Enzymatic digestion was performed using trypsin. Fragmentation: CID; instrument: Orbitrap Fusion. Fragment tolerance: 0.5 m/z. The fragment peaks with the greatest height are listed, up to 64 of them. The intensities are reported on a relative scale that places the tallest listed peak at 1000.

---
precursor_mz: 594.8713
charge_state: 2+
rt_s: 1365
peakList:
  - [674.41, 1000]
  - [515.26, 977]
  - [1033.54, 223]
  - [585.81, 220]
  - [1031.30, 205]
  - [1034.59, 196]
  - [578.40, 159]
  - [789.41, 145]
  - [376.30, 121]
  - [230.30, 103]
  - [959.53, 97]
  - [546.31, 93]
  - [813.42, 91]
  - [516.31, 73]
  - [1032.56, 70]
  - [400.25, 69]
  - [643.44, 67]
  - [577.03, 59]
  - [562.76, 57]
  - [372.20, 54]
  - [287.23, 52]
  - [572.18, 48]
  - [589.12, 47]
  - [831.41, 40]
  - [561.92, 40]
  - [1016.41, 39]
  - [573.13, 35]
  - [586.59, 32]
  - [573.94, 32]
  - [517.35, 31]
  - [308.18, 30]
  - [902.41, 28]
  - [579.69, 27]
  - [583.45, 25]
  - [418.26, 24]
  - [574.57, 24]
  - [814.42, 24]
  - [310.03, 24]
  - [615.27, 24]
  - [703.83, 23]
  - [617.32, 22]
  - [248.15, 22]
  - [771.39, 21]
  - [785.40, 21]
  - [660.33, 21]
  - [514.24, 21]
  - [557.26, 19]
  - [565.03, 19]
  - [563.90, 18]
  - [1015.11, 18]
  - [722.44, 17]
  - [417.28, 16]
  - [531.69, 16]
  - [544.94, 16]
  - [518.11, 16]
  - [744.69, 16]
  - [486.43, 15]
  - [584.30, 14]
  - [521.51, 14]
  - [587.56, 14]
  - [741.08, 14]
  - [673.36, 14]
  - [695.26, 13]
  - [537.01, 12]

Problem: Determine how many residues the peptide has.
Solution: It has 7 residues.

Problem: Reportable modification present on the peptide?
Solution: Yes, namely a TMT 6/10/11-plex tag on the N-terminus, acetylation on K6 and a TMT 6/10/11-plex tag on K7.

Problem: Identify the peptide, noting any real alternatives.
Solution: (tmt)-GLDGAK(ac)K(tmt) (99%)

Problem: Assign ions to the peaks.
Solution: 376.30 -> y1, 546.31 -> y2, 617.32 -> y3, 674.41 -> y4, 789.41 -> y5, 287.23 -> b1, 400.25 -> b2, 515.26 -> b3, 572.18 -> b4, 643.44 -> b5, 813.42 -> b6, 771.39 -> y5-H2O, 372.20 -> a2, 785.40 -> a6, 585.81 -> p-H2O^2+, 516.31 -> b3 isotope, 814.42 -> b6 isotope

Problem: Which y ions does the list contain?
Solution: y1, y2, y3, y4 and y5.

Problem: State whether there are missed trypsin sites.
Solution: The peptide contains none.